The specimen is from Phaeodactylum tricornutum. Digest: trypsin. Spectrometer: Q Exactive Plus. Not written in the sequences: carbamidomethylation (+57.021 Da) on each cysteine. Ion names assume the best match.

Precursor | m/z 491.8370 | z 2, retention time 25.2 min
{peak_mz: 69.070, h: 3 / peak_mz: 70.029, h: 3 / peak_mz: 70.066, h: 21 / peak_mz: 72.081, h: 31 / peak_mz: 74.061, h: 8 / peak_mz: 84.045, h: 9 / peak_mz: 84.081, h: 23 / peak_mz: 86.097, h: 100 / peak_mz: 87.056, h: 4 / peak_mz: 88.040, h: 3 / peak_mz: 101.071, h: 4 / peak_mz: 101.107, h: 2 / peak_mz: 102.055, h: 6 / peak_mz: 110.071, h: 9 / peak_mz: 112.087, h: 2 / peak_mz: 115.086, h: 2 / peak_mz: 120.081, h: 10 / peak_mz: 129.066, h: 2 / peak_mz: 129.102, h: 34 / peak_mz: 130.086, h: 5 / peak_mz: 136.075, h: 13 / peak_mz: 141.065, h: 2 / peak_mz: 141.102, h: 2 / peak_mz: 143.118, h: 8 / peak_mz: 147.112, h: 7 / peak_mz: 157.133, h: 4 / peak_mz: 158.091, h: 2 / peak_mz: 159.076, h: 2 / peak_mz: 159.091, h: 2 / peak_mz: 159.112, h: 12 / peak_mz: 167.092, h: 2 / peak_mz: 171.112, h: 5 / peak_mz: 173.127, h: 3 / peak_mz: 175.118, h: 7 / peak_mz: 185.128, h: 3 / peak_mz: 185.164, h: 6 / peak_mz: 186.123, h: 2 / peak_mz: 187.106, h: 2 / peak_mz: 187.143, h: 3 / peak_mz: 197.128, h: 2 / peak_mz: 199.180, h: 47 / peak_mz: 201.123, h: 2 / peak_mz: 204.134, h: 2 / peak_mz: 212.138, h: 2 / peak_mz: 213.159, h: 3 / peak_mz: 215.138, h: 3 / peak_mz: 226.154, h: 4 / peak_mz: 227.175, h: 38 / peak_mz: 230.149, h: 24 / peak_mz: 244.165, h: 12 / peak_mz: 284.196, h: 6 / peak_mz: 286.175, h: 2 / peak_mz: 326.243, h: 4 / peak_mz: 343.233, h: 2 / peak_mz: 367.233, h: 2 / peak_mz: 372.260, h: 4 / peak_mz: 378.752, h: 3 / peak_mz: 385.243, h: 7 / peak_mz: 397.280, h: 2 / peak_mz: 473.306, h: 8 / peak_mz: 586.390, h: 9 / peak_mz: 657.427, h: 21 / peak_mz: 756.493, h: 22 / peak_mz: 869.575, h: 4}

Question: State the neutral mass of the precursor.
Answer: 981.659 Da, found by subtracting 1.00728 from the m/z and multiplying the difference by 2.

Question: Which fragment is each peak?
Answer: 147.112 is y1+; 244.165 is y2+; 372.260 is y3+; 473.306 is y4+; 586.390 is y5+; 657.427 is y6+; 756.493 is y7+; 378.752 is y7++; 869.575 is y8+; 227.175 is b2+; 326.243 is b3+; 397.280 is b4+; 129.102 is y1-H2O+; 130.086 is y1-NH3+; 226.154 is y2-H2O+; 199.180 is a2+; 143.118 is internal-VA-CO; 157.133 is internal-AI-CO; 171.112 is internal-VA; 185.128 is internal-AI; 185.164 is internal-LV-CO; 187.143 is internal-IT-CO; 197.128 is internal-IT-H2O; 212.138 is internal-TK-H2O; 213.159 is internal-LV; 215.138 is internal-IT; 230.149 is internal-TK; 284.196 is internal-LVA; 286.175 is internal-AIT; 343.233 is internal-ITK; 385.243 is internal-VAIT; 70.066 is immonium P; 72.081 is immonium V; 74.061 is immonium T; 84.081 is immonium K-NH3; 86.097 is immonium L/I; 101.107 is immonium K

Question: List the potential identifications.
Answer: ILVAITKPK
Certainty: very high
Competing matches: none close

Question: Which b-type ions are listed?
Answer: b2, b3 and b4.

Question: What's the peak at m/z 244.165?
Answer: The identity of the m/z 244.165 peak is y2+: the last 2 residues (PK), charge 1+.

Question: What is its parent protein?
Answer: ABC transporter domain-containing protein (PHATRDRAFT_27838, B7G0T6), residues 197 to 205.

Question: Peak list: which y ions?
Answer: y1, y2, y3, y4, y5, y6, y7 and y8.